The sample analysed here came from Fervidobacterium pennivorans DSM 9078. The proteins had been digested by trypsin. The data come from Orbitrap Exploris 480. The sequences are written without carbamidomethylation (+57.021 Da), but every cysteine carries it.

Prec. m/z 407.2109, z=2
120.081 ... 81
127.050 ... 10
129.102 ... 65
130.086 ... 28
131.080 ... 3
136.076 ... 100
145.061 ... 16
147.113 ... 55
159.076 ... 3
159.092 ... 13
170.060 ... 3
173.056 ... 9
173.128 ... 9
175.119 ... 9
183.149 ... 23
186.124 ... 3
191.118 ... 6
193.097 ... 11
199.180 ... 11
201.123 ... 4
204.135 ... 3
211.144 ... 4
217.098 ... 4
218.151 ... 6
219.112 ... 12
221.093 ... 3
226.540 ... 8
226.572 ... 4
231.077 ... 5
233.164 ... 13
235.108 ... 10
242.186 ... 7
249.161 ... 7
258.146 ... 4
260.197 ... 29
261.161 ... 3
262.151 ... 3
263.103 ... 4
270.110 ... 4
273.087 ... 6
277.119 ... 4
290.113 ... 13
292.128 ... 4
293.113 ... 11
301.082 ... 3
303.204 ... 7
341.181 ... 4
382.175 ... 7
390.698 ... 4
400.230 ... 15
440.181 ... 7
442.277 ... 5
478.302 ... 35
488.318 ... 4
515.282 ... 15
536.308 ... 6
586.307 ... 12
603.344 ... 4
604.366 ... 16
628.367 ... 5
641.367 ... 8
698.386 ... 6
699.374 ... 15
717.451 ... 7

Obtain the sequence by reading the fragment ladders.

The neutral mass calculated from the precursor m/z 407.2109 and charge 2+ is 812.407 Da.

y series, C-terminal end first, starting from the mass of water plus a proton (19.018):
y1 147.113: +128.095 = K
y2 260.197: +113.084 = L/I
y4 478.302: +218.105 = possibly A + F (order not shown)
y5 641.367: +163.065 = Y
y6 698.386: +57.019 = G
What remains between the final y ion and the whole peptide (MH+)? 115.03 = D

Combined: DGY<gap 218.105>LK. These steps give only the mass of each gap. L = Leu or Ile.

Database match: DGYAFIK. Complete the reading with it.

AF accounts for the 218.105 gap (calc. 218.106).
Whole peptide: calculated 812.407 Da, measured 812.407.

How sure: 0.95
Matched peaks:
mz,ion
120.081,Imm-F
129.102,y1-18
130.086,y1-17
136.076,Imm-Y
145.061,a2
147.113,y1
173.056,b2
191.118,internal AF-28
193.097,internal GY-28
219.112,internal AF
221.093,internal GY
233.164,internal FI-28
235.108,internal YA
242.186,y2-18
260.197,y2
261.161,internal FI
292.128,internal GYA
341.181,y6-17^2+
382.175,internal YAF
478.302,y4
641.367,y5
698.386,y6